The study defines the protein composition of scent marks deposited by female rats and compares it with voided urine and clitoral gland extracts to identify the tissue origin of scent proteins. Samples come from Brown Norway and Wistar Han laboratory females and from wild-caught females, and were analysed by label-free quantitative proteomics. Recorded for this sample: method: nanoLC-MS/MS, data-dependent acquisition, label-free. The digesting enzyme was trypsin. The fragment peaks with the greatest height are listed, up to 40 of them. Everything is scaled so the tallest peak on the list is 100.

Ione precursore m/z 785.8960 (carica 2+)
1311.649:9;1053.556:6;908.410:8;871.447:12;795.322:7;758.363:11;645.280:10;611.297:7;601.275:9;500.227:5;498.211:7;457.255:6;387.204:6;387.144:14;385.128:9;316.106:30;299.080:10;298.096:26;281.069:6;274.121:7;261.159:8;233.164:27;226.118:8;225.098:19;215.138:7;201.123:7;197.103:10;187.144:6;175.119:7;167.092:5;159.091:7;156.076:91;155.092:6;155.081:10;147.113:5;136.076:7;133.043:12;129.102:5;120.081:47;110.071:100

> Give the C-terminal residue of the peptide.
H = histidine.

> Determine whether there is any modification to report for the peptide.
Yes, it is modified: carbamidomethylation on C5 and carbamidomethylation on C12.

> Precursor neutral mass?
Multiplying (m/z − 1.00728) by 2 gives a neutral mass of 1569.777 Da.

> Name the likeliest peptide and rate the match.
FLSHC[Carbamidomethyl]LLVTLAC[Carbamidomethyl]H - high

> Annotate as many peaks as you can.
H immonium at 110.071, y1 at 156.076, F immonium at 120.081, y2 at 316.106, a2 at 233.164, y2-H2O at 298.096, int SH at 225.098, y3 at 387.144, b7 at 871.447, C(cam) immonium at 133.043, b6 at 758.363, int SH-CO at 197.103, b5 at 645.280, y5 at 601.275, int SHC[Carbamidomethyl] at 385.128, b2 at 261.159, int LSHC[Carbamidomethyl] at 498.211, int C[Carbamidomethyl]L at 274.121, int LS at 201.123, int TL at 215.138, b9-H2O at 1053.556, int TL-CO at 187.144, int C[Carbamidomethyl]LL at 387.204, y4 at 500.227